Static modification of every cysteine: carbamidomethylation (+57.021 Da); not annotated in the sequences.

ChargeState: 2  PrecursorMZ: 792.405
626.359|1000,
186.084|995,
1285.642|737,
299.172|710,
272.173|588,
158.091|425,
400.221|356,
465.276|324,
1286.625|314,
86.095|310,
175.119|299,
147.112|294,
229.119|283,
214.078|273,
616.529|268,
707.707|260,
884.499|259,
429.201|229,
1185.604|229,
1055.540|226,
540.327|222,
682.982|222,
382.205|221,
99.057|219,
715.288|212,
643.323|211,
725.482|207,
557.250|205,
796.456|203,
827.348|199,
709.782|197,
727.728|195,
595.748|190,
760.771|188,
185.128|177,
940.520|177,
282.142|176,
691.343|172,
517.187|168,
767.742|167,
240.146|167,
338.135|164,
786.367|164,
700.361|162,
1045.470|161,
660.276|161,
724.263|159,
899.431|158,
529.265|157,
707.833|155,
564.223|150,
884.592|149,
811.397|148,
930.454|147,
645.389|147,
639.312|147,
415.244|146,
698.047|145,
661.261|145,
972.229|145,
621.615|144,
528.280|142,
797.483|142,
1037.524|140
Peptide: NAITEDGSGISGPLPR
Chance of being right: 99%
Could also be: n/a
Modified residues: none; Molecular formula: C66H110N20O25; Theoretical neutral mass: 1582.7951 Da; Share of listed intensity explained: 51%; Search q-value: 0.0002; Protein: 2-oxoadipate dioxygenase/decarboxylase (L484_021088, W9R1L8); Location: 119-134; Residues whose order the peaks leave open: N1-A2, G7-S8, G9-I10, G12-L14
Matched peaks: 86.095 is imm. L/I | 158.091 is a2 | 175.119 is y1 | 185.128 is internal-AI | 186.084 is b2 | 272.173 is y2 | 282.142 is b3-NH3 | 299.172 is b3 | 382.205 is b4-H2O | 400.221 is b4 | 465.276 is y4-NH3 | 528.280 is y11++ | 529.265 is b5 | 626.359 is y6 | 643.323 is y13++ | 691.343 is y14-NH3++ | 796.456 is y8 | 827.348 is b9-H2O | 940.520 is y10 | 1037.524 is y11-H2O | 1045.470 is b11 | 1055.540 is y11 | 1285.642 is y13

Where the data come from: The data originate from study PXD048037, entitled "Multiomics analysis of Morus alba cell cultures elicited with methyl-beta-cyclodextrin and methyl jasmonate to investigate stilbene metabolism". This sample is of Morus alba origin. Conditions of this sample: material: suspension culture cells; extract: total protein, phenol extraction, tryptic digest. Proteins were subjected to digestion with trypsin. Recorded with CID fragmentation (instrument: 6550 iFunnel Q-TOF LC/MS).